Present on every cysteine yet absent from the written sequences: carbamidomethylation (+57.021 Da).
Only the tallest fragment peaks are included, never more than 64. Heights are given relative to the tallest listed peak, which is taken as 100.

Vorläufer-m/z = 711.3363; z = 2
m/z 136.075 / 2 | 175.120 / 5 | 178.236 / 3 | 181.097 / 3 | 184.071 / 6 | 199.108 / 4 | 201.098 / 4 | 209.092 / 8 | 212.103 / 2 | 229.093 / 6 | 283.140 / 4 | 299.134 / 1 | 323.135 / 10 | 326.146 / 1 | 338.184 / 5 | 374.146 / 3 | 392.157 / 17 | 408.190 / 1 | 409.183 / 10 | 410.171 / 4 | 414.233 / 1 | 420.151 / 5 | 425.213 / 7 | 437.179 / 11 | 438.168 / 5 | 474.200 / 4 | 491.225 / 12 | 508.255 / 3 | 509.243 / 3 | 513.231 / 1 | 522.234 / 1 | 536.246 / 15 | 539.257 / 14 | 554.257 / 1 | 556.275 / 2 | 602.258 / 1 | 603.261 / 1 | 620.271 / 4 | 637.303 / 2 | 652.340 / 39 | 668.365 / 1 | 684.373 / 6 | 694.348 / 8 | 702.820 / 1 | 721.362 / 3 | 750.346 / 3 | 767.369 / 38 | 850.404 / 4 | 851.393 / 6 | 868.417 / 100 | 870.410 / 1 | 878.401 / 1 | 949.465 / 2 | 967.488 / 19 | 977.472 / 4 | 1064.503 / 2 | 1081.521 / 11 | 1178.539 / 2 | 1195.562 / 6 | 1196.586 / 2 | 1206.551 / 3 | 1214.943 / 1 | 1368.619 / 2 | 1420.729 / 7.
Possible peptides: {"EPNNVTN[+0.9840]LNSYR": "99%"}
PTMs: deamidation on N7; Monoisotopic mass: 1420.6583 Da; Precursor error: -0.2 ppm; Observed mass: 1420.658 Da; Residues whose order the peaks leave open: E1-P2
Interpreted peaks:
- 868.417: y7
- 652.340: y5
- 767.369: y6
- 967.488: y8
- 536.246: b5-H2O
- 539.257: y4
- 437.179: b4-H2O
- 1081.521: y9
- 323.135: b3-H2O
- 209.092: b2-H2O
- 425.213: y3
- 229.093: int. NN
- 1195.562: y10
- 851.393: y7-NH3
- 175.120: y1
- 338.184: y2
- 438.168: b4-NH3
- 850.404: y7-H2O
- 199.108: a2
- 201.098: int. NN-CO
- 750.346: y6-NH3
- 949.465: y8-H2O
- 1178.539: y10-NH3
- 136.075: Imm-Y
- 637.303: b6-H2O
- 212.103: int. PN
- 1064.503: y9-NH3
- 702.820: parent-NH3++
- 554.257: b5
- 522.234: y4-NH3
- 326.146: int. PNN
- 408.190: y3-NH3

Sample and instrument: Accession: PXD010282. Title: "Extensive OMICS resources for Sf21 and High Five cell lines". Species in the dataset: Spodoptera frugiperda and Trichoplusia ni. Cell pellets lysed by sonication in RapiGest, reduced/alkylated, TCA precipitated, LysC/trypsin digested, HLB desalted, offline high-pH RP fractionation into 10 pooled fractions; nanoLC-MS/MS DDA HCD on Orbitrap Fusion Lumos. Conditions of this sample: strain: High Five; material: cells; extract: tryptic peptides, high pH reversed-phase prefractionated; method: MaxQuant Andromeda peak list, HCD FTMS. The digestion used trypsin. Fragment m/z values are singly charged equivalents where a charge could be assigned, and as recorded otherwise.